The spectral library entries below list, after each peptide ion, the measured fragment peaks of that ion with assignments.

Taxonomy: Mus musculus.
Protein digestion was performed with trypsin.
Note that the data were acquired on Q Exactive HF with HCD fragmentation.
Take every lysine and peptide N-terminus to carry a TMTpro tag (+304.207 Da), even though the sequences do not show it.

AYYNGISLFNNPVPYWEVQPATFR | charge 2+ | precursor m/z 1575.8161
120.082 [4] (F immonium)
136.076 [3] (Y immonium)
175.120 [16] (y1)
230.171 [3]
233.181 [8]
249.125 [4] (internal-TF)
261.125 [8] (internal-PY)
270.146 [3] (internal-PAT)
302.835 [4]
305.216 [10] (tag ion)
316.131 [4] (internal-WE)
322.189 [9] (y2)
348.257 [15] (a1)
354.942 [4]
363.169 [3]
376.252 [63] (b1)
447.205 [6] (internal-PYW)
511.324 [13] (a2)
538.315 [6]
539.319 [59] (b2)
574.300 [15] (y5-17)
576.248 [20] (internal-PYWE)
591.328 [60] (y5)
674.388 [17] (a3)
675.319 [11] (internal-PYWEV)
692.343 [6]
701.377 [4] (y6-18)
702.386 [26] (b3)
719.389 [15] (y6)
803.377 [10] (internal-PYWEVQ)
816.428 [29] (b4)
818.456 [28] (y7)
873.448 [50] (b5)
929.487 [3] (y8-18)
941.511 [3]
947.499 [19] (y8)
958.539 [24] (a6)
986.533 [41] (b6)
1045.570 [3] (a7)
1055.557 [16] (b7-18)
1056.547 [4] (b7-17)
1073.567 [32] (b7)
1133.577 [12] (y9)
1158.654 [4] (a8)
1168.641 [15] (b8-18)
1186.647 [13] (b8)
1296.643 [3] (y10)
1333.716 [7] (b9)
1375.683 [7] (y11-18)
1393.696 [100] (y11)
1419.748 [5]
1447.759 [6] (b10)
1492.767 [6] (y12)
1544.791 [3] (b11-17)
1561.803 [7] (b11)
1589.819 [47] (y13)
1686.833 [4] (y14-17)
1703.861 [7] (y14)
1712.908 [3]
1740.899 [3] (b13-17)
1817.902 [11] (y15)
1964.975 [13] (y16)
2165.089 [14] (y18)
2449.227 [3] (y21)
Est. probability: 99%

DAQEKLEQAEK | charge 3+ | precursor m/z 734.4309
102.540 [13]
118.852 [15]
136.072 [26]
137.069 [61]
158.093 [14]
175.120 [20]
180.034 [13]
230.171 [89]
233.182 [53]
280.983 [13]
302.761 [13]
303.876 [15]
304.231 [13]
305.216 [71] (tag ion)
325.248 [13]
344.861 [13]
355.329 [14]
355.389 [22]
355.402 [28]
388.290 [26]
420.244 [79] (b1)
423.803 [14]
425.174 [15]
451.323 [82] (y1)
484.751 [15]
491.282 [21] (b2)
508.901 [14]
537.123 [13]
562.355 [14] (y2-18)
580.366 [71] (y2)
590.851 [22] (b5^2+)
604.631 [16]
609.993 [13]
633.393 [18] (y3-18)
651.403 [61] (y3)
668.813 [14]
673.628 [14]
711.914 [70] (b7^2+)
727.453 [15] (y7^2+)
748.384 [67] (b4)
762.434 [22] (y4-17)
775.943 [63] (b8^2+)
779.462 [46] (y4)
791.974 [16] (y8^2+)
813.457 [16]
875.982 [26] (b10^2+)
908.506 [58] (y5)
1020.572 [52]
1021.586 [54] (y6)
1023.081 [100]
1220.806 [17]
1234.816 [15]
1262.679 [17]
1266.695 [56]
1421.540 [23]
1421.635 [21]
1620.901 [19]
1649.676 [17]
1871.996 [27]
1878.998 [50]
1881.991 [48]
1887.010 [21]
1889.019 [94]
2219.483 [16]
Est. probability: 99%

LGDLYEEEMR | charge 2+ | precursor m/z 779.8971
102.056 [5] (E immonium)
104.054 [4] (M immonium)
112.088 [5] (R-17 immonium)
115.087 [3]
116.072 [6]
136.077 [14] (Y immonium)
158.093 [12] (y1-17)
174.071 [6]
175.120 [39] (y1)
230.171 [6]
232.178 [2]
233.181 [3]
241.083 [4] (internal-EE-18)
259.094 [7] (internal-EE)
277.156 [4] (internal-LY)
286.141 [4] (internal-GDL)
289.134 [13] (y2-17)
293.114 [7] (internal-YE)
305.215 [9] (tag ion)
306.161 [63] (y2)
370.126 [3] (internal-EEE-18)
388.137 [3] (internal-EEE)
390.305 [8] (a1)
400.167 [5]
406.200 [3] (internal-LYE)
418.177 [3] (y3-17)
418.300 [15] (b1)
422.158 [4] (internal-YEE)
435.204 [21] (y3)
547.220 [3] (y4-17)
551.202 [4] (internal-YEEE)
564.248 [31] (y4)
578.249 [3]
589.349 [3]
590.351 [33] (b3)
693.291 [6] (y5)
703.436 [28] (b4)
707.293 [3]
838.507 [4] (a5)
856.356 [12] (y6)
866.501 [17] (b5)
969.440 [100] (y7)
995.544 [12] (b6)
1067.440 [4] (y8-17)
1084.470 [6] (y8)
1124.587 [9] (b7)
1141.490 [16] (y9)
1253.630 [7] (b8)
1254.570 [5]
1309.586 [3]
1326.605 [4]
1329.615 [5]
1379.626 [6]
1380.621 [17]
1383.633 [5]
1385.638 [4]
1386.640 [6]
1396.649 [16]
1397.647 [49]
1398.647 [74]
1403.665 [25]
1426.642 [3]
1427.640 [3]
1428.646 [4]
Est. probability: 99%

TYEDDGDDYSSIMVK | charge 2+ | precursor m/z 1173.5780
100.353 [11]
105.282 [11]
109.379 [12]
116.251 [13]
118.701 [12]
121.966 [11]
145.162 [12]
165.415 [14]
174.413 [13]
189.086 [12]
192.309 [13]
193.345 [11]
201.214 [12]
208.871 [14]
211.285 [11]
230.171 [28]
238.023 [15]
244.548 [14]
279.646 [18]
302.833 [45]
303.391 [14]
305.216 [28] (tag ion)
354.944 [50]
406.264 [53] (b1)
451.322 [100] (y1)
499.769 [15]
503.631 [14]
503.651 [19]
535.719 [13]
550.391 [17] (y2)
589.470 [14]
606.122 [15]
681.432 [23] (y3)
692.803 [15]
780.760 [18]
813.400 [20] (b4)
928.425 [21] (b5)
965.944 [16]
1007.431 [18]
1094.593 [18]
1166.121 [15]
1170.988 [15]
1204.424 [14]
1215.504 [29] (b8)
1333.100 [17]
1363.773 [15]
1419.755 [72]
1419.867 [15]
1527.952 [16]
1531.441 [15]
1622.532 [16]
1702.522 [19]
1729.903 [19]
2070.338 [17]
Est. probability: 99%